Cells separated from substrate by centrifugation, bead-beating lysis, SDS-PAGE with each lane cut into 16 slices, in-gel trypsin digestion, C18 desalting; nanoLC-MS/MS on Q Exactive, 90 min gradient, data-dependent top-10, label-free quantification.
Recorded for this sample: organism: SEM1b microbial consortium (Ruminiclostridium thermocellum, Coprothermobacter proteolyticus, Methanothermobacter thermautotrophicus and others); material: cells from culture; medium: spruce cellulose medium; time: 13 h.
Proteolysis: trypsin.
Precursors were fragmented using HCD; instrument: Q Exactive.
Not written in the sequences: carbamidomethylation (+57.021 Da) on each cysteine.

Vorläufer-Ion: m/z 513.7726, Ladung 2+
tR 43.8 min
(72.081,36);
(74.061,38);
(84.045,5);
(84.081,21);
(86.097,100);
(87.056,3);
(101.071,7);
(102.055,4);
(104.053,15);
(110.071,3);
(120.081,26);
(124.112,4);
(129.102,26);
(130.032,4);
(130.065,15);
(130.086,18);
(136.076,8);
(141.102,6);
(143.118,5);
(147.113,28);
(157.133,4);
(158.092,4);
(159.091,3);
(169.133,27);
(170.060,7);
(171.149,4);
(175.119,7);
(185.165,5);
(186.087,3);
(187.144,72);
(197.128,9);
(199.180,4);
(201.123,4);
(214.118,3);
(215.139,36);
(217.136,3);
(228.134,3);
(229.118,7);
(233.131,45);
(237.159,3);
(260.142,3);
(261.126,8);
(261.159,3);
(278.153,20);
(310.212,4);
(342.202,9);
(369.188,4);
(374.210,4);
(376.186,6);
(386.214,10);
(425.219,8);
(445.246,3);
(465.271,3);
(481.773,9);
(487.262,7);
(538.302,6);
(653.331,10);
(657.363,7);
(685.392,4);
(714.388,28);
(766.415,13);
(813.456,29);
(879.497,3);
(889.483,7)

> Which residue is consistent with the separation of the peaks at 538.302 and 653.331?
With a residue mass of 115.027, aspartate (D) matches the gap of 115.029.

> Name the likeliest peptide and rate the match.
M(ox)LLDLFMK (0.99)

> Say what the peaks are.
{"86.097": "imm L/I", "233.131": "a2+", "147.113": "y1+", "129.102": "y1-H2O+", "120.081": "imm F", "84.081": "imm K-NH3", "278.153": "y2+", "130.086": "y1-NH3+", "104.053": "imm M", "766.415": "y6+", "653.331": "y5+", "342.202": "internal LLD", "197.128": "b2-CH4SO+", "481.773": "prec-CH4SO++", "261.126": "b2+", "425.219": "y3+", "376.186": "internal DLF", "538.302": "y4+", "374.210": "b3+", "310.212": "b3-CH4SO+", "685.392": "b6-CH4SO+", "260.142": "y2-H2O+", "879.497": "y7+"}

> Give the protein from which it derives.
Type IV pilus assembly protein PilM (Cthe_0656, A3DD62, Acetivibrio thermocellus), residues 1 to 8.

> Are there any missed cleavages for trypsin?
The peptide contains none.